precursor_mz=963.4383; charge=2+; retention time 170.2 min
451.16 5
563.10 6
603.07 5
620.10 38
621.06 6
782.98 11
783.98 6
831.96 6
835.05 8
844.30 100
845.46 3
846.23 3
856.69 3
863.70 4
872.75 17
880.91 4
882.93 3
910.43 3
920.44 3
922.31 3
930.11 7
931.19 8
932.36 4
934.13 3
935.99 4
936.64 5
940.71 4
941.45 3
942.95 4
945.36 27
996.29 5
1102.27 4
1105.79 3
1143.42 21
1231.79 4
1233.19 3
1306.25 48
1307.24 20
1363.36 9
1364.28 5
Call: (+304.21)-M(+15.99)NWEDFYGPNLGY
Match confidence: 0.60
Neutral mass: 1924.862 Da
Peak identities: y5 (563.10) | y6 (620.10) | y7 (782.98) | y8 (930.11) | b5 (996.29) | b6 (1143.42) | b7 (1306.25) | b8 (1363.36) | y6-NH3 (603.07) | y6 M+1 (621.06) | y7 M+1 (783.98) | b7 M+1 (1307.24) | b8 M+1 (1364.28)

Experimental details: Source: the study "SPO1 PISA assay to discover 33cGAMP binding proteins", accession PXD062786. Species sampled: Bacillus phage SPO1. Sample details: material: phage-infected cell lysate; extract: soluble protein after heat treatment (PISA); multiplexed conditions: buffer control, 3′3′-cGAMP 200 µM, 3′3′-cGG 200 µM; heat gradient 48–58 °C. Digestion protease: trypsin. MS2 spectra: CID, acquired on Orbitrap Eclipse. Fragment tolerance: 0.5 m/z.